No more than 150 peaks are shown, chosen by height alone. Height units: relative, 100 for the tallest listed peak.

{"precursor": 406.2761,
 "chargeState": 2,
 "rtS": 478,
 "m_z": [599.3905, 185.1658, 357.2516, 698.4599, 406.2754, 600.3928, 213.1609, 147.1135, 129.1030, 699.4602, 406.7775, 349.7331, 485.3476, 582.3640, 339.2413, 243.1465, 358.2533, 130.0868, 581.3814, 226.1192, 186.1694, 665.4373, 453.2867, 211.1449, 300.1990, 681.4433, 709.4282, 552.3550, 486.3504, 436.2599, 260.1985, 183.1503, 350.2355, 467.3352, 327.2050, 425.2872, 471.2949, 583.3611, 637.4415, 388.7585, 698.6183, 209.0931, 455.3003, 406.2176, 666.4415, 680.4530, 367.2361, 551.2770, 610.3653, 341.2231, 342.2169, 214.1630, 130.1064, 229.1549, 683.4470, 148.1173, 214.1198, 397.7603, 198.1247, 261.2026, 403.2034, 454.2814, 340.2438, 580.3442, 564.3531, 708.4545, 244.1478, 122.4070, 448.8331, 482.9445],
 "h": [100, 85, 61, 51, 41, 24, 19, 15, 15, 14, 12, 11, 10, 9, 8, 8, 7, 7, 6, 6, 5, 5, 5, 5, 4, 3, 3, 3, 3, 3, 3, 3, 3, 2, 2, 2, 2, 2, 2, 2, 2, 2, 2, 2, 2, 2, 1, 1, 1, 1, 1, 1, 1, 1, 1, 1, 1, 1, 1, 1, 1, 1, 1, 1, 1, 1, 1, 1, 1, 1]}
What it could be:
1. LVNKPLK (confident)
Error: +6.1 ppm
Intensity explained: 92%
Bond coverage: 6 of 6
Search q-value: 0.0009
Interpreted peaks:
- 599.3905: y5
- 185.1658: a2
- 357.2516: y3
- 698.4599: y6
- 406.2754: p 2+
- 600.3928: y5 M+1
- 213.1609: b2
- 147.1135: y1
- 129.1030: y1-H2O
- 699.4602: y6 M+1
- 406.7775: p 2+ M+1
- 349.7331: y6 2+
- 485.3476: y4
- 582.3640: y5-NH3
- 339.2413: y3-H2O
- 243.1465: int(NK)
- 358.2533: y3 M+1
- 130.0868: y1-NH3
- 186.1694: a2 M+1
- 665.4373: b6
- 453.2867: int(NKPL)
- 211.1449: int(PL)
- 300.1990: y5 2+
- 552.3550: b5
- 486.3504: y4 M+1
- 260.1985: y2
- 183.1503: int(PL-CO)
- 350.2355: y6 2+ M+1
- 467.3352: y4-H2O
- 327.2050: b3
- 637.4415: a6
- 455.3003: b4
- 666.4415: b6 M+1
- 341.2231: y6-NH3 2+
- 342.2169: int(VNK)
- 214.1630: b2 M+1
- 130.1064: y1-H2O M+1
- 148.1173: y1 M+1
- 214.1198: int(VN)
- 397.7603: p-NH3 2+
- 261.2026: y2 M+1
- 340.2438: y3-H2O M+1
- 244.1478: int(NK) M+1

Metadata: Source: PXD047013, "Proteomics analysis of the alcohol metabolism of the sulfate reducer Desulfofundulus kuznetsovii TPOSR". Species sampled: Desulfofundulus sp. TPOSR. Experimental condition: strain: TPOSR (DSM 110707); genome: GCF_011393055.1; material: cells; treatment: methanol (20 mM) as electron donor; time: mid-exponential phase. Proteolysis: trypsin. Precursors were fragmented using HCD; instrument: Orbitrap Exploris 480.